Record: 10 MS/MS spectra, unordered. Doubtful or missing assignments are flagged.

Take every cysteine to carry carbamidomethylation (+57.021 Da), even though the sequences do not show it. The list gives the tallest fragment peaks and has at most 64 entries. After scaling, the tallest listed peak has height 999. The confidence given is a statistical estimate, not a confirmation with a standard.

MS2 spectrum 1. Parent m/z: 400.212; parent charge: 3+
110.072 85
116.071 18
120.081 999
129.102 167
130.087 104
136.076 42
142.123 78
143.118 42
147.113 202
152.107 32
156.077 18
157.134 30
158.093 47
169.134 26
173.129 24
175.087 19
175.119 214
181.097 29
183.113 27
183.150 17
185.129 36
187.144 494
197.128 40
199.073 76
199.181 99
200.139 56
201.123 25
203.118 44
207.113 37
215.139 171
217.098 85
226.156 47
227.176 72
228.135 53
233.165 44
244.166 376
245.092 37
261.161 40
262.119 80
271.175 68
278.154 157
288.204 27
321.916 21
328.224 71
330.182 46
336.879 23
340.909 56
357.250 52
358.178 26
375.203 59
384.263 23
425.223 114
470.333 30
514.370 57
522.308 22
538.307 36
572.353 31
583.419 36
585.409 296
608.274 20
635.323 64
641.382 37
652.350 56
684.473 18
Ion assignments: none made
Peptide candidates: no reliable match
Observed mass: 1197.614 Da

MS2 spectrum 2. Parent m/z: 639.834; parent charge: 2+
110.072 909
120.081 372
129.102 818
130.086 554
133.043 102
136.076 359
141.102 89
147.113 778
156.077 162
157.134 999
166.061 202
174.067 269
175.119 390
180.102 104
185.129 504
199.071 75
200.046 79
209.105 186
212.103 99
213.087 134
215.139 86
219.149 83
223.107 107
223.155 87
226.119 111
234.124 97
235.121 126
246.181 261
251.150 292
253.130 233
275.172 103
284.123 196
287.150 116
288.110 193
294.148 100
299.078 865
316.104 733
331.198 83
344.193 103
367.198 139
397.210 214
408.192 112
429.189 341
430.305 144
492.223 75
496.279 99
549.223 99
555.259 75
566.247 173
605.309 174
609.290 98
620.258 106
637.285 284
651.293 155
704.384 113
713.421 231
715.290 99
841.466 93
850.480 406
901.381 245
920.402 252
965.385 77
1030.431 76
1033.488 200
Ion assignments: none made
Peptide candidates: unidentified
Observed mass: 1277.653 Da

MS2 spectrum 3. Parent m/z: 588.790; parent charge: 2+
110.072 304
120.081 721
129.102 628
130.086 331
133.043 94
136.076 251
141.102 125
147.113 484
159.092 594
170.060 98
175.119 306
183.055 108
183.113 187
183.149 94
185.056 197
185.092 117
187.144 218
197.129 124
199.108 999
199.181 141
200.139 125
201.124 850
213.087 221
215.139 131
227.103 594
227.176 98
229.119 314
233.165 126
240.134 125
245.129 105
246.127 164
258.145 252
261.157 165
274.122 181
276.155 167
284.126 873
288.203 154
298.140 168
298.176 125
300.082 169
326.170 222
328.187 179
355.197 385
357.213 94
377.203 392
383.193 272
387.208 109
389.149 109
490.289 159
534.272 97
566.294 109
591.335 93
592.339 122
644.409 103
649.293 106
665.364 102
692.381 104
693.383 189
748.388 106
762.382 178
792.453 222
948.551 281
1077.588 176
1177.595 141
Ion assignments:
m/z 129.102: y1-H2O
m/z 130.086: y1-NH3
m/z 133.043: C(cam) immonium
m/z 147.113: y1
m/z 159.092: W immonium
m/z 201.124: a2
m/z 229.119: b2
m/z 261.157: y2
m/z 357.213: y3-NH3
m/z 389.149: int LDC
m/z 534.272: y4
m/z 649.293: y5
m/z 762.382: y6
Peptide candidates:
1) DIWLDCLNK	95%
Bond coverage: 6 of 8
Observed mass: 1175.565 Da

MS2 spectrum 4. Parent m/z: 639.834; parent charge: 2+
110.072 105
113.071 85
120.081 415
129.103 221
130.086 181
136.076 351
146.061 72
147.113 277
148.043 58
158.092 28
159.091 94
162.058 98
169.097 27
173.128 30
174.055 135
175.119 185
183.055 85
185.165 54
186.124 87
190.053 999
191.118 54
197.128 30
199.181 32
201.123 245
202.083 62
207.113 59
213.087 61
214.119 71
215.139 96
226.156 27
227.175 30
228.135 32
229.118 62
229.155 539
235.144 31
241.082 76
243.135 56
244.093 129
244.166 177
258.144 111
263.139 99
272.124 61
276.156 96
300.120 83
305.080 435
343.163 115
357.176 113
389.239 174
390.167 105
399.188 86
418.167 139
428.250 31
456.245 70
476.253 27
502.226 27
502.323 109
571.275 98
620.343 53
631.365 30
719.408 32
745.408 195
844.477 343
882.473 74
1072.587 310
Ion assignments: none made
Peptide candidates: not identified
Observed mass: 1277.653 Da

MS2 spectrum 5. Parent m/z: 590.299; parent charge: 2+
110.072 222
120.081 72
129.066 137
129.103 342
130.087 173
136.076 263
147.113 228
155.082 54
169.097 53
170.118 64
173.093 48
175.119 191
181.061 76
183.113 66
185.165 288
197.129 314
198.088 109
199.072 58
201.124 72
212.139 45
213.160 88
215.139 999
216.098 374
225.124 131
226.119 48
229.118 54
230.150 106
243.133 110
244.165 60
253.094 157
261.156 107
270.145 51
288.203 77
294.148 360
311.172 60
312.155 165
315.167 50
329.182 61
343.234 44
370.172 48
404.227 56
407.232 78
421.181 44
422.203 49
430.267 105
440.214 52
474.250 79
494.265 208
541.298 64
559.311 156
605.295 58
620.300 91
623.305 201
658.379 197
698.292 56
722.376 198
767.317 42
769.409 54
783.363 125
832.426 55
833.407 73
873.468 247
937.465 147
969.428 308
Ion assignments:
m/z 129.103: y1-H2O
m/z 130.087: y1-NH3
m/z 147.113: y1
m/z 215.139: a2
m/z 225.124: b2-H2O
m/z 230.150: y2-CH4SO
m/z 243.133: b2
m/z 294.148: y2
m/z 311.172: int ISQ-H2O
m/z 312.155: y5 2+
m/z 315.167: int SQV
m/z 329.182: int ISQ
m/z 343.234: y3-CH4SO
m/z 407.232: y3
m/z 430.267: y4-CH4SO
m/z 440.214: b4-H2O
m/z 494.265: y4
m/z 559.311: y5-CH4SO
m/z 605.295: y5-H2O
m/z 623.305: y5
m/z 658.379: y6-CH4SO
m/z 722.376: y6
m/z 832.426: y7-H2O
m/z 833.407: y7-NH3
m/z 873.468: y8-CH4SO
m/z 937.465: y8
Peptide candidates:
1) EISQVESIM[Oxidation]K	99%
Bond coverage: 7 of 9
Observed mass: 1178.583 Da

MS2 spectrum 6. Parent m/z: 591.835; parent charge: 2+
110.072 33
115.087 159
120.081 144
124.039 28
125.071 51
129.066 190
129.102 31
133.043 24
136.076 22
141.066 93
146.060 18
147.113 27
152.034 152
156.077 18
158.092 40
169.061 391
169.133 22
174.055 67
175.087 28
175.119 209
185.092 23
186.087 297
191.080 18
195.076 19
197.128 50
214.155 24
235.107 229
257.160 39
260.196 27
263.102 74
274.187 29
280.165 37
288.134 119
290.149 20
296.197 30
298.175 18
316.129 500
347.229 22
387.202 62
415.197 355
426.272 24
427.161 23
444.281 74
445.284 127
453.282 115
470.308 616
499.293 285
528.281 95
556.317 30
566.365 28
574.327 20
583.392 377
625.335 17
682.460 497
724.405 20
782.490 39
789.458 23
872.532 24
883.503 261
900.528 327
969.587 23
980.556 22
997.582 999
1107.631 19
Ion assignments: none made
Peptide candidates: no reliable match
Observed mass: 1181.655 Da

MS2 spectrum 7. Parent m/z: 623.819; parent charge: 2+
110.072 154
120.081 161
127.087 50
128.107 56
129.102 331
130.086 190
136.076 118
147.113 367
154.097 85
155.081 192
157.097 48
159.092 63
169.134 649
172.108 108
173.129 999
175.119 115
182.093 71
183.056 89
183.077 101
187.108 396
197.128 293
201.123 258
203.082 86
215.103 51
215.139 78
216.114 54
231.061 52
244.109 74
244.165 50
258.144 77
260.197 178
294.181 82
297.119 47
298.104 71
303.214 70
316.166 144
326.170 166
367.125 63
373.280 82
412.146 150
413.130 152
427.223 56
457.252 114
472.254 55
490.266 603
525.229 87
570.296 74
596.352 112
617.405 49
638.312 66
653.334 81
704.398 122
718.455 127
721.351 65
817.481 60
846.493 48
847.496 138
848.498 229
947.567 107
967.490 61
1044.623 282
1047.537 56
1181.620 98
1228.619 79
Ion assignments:
m/z 129.102: y1-H2O
m/z 130.086: y1-NH3
m/z 147.113: y1
m/z 172.108: a2
m/z 182.093: b2-H2O
m/z 183.077: b2-NH3
m/z 303.214: y2
m/z 427.223: b4
m/z 1047.537: y9
Peptide candidates:
1) QAVQNSCVGRK	65%
Observed mass: 1245.623 Da

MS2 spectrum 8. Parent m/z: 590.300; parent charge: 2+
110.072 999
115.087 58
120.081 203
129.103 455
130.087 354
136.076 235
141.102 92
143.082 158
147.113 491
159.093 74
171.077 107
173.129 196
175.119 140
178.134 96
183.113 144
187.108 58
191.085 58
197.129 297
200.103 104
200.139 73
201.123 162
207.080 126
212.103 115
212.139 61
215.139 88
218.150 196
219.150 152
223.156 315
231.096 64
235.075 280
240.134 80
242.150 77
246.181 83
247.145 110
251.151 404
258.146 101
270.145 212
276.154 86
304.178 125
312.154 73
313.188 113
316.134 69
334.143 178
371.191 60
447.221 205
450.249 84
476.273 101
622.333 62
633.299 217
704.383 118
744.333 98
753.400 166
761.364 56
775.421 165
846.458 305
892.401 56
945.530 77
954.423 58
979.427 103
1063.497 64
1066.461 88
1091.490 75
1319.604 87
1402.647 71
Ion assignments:
m/z 129.103: y1-H2O
m/z 130.087: y1-NH3
m/z 147.113: y1
m/z 171.077: b2-CH4SO
m/z 207.080: a2
m/z 235.075: b2
m/z 258.146: y2-H2O
m/z 270.145: b3-CH4SO
m/z 276.154: y2
m/z 316.134: b3-H2O
m/z 334.143: b3
m/z 846.458: y8
m/z 945.530: y9
Peptide candidates:
1) M[Oxidation]SVLGVTEAEK	80%
Observed mass: 1178.585 Da

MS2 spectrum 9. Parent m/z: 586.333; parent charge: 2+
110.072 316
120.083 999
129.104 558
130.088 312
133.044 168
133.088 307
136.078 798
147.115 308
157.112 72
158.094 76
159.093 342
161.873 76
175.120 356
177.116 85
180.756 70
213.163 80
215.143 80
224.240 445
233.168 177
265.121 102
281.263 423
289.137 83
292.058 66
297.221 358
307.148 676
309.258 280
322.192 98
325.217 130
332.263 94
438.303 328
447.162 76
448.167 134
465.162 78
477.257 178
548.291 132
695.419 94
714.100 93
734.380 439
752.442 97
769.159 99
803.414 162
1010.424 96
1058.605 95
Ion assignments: none made
Peptide candidates: no peptide assigned
Observed mass: 1170.651 Da

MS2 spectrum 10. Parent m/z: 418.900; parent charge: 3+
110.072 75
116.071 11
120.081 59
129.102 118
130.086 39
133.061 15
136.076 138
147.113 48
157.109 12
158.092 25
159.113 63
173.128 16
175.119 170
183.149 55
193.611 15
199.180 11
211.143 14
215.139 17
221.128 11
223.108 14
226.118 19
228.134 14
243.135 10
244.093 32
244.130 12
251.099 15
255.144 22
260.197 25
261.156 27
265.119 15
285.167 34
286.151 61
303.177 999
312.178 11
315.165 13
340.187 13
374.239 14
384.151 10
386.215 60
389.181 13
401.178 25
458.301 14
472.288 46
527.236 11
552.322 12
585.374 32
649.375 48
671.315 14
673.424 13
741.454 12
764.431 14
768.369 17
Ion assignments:
m/z 110.072: H immonium
m/z 129.102: y1-H2O
m/z 130.086: y1-NH3
m/z 136.076: Y immonium
m/z 147.113: y1
m/z 183.149: a2
m/z 211.143: b2
m/z 244.130: y2-NH3
m/z 261.156: y2
m/z 340.187: b3
m/z 374.239: y3
m/z 768.369: b6
Peptide candidates:
1) PIEYQHIINK	85%
Bond coverage: 6 of 9
Observed mass: 1253.678 Da

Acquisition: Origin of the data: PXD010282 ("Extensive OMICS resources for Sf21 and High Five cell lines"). Species listed for the study: Spodoptera frugiperda and Trichoplusia ni. For digestion, trypsin was used. Processing: isotope clusters collapsed and converted to charge 1; other peaks left as measured.